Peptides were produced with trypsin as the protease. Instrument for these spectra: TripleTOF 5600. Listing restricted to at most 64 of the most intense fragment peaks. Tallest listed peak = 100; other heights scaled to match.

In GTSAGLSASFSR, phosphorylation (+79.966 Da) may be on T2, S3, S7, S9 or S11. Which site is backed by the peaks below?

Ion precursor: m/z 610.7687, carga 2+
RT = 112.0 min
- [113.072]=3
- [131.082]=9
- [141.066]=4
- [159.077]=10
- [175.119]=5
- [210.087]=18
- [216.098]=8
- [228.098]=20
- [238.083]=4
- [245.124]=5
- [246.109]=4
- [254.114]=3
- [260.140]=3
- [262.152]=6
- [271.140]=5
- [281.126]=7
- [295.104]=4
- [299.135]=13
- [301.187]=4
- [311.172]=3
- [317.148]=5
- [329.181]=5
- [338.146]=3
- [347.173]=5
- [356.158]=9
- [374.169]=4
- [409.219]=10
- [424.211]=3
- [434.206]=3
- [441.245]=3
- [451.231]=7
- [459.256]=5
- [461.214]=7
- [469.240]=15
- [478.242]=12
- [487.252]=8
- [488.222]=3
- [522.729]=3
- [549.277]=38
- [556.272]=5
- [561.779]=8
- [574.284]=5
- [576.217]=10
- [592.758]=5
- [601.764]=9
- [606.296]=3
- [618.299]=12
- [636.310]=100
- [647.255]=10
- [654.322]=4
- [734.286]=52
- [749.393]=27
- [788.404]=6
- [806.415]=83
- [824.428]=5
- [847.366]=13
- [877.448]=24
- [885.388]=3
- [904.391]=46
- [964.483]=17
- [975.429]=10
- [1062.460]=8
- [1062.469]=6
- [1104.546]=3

Compatible with b7 at 574.284, y4 at 576.217 and y5 at 647.255: S9. Not compatible: S7. Checked against y2 at 262.152 and y3 at 409.219: S9 fits, no fit for S11. Putting the modification on S9 matches y6 at 734.286, y7 at 847.366 and y8 at 904.391; putting it on S3 does not. The modification lies on S9, hence GTSAGLSAS[Phospho]FSR.

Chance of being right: 99%
Interpreted peaks: y6-H3PO4 (636.310) | y8-H3PO4 (806.415) | y6 (734.286) | y8 (904.391) | y5-H3PO4 (549.277) | y7-H3PO4 (749.393) | y9-H3PO4 (877.448) | b3-H2O (228.098) | y10-H3PO4 (964.483) | b6-H2O (469.240) | y7 (847.366) | b4-H2O (299.135) | y4-H3PO4 (478.242) | y9 (975.429) | b2 (159.077) | y4 (576.217) | y3 (409.219) | y5 (647.255) | precursor-H2O++ (601.764) | b5-H2O (356.158) | a2 (131.082) | b6 (487.252) | precursor-H3PO4++ (561.779) | int SAG (216.098) | y10 (1062.460) | y2 (262.152) | int SAGL (329.181) | b4 (317.148) | y1 (175.119) | a6 (459.256) | b7 (574.284) | y2-NH3 (245.124) | b7-H2O (556.272) | b5 (374.169) | b2-H2O (141.066) | b3 (246.109) | y10-H2O++ (522.729) | y9++ (488.222)